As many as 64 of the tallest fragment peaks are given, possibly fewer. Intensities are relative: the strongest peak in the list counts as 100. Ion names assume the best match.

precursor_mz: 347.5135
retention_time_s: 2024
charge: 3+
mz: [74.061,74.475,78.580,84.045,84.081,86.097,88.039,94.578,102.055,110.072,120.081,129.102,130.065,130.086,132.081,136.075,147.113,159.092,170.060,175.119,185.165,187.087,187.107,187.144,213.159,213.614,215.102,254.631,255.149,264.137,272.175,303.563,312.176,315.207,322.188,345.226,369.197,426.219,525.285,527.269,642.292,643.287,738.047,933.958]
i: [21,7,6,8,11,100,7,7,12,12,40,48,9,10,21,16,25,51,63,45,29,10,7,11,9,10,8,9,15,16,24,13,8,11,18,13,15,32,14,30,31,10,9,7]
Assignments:
y1 +R: 175.119
y2 +H: 312.176
y3 +G: 369.197
y4 +G: 426.219
y4²⁺: 213.614
y5 +T: 527.269
y5²⁺: 264.137
y6 +D: 642.292
a2: 272.175
int LV-CO: 185.165
int VD-CO: 187.107
int LV: 213.159
int VD: 215.102
imm T: 74.061
imm L/I: 86.097
imm D: 88.039
imm H: 110.072
imm W: 159.092
Possible identities:
* WLVDTGGHR, confident
Precursor error: -1.2 ppm; Intensity explained: 52%; Cleavages seen: 6 of 8; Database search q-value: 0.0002; Neutral mass: 1039.519 Da; Order not shown by the fragments: W1-V3

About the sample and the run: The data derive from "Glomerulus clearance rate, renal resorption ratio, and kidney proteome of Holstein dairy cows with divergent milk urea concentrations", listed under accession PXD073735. The specimen is from Bos taurus. Sample details: strain: German Holstein; material: kidney cortex and medulla; medium: total mixed ration, 15% crude protein. Protease: trypsin. The measurements were made on Q Exactive HF.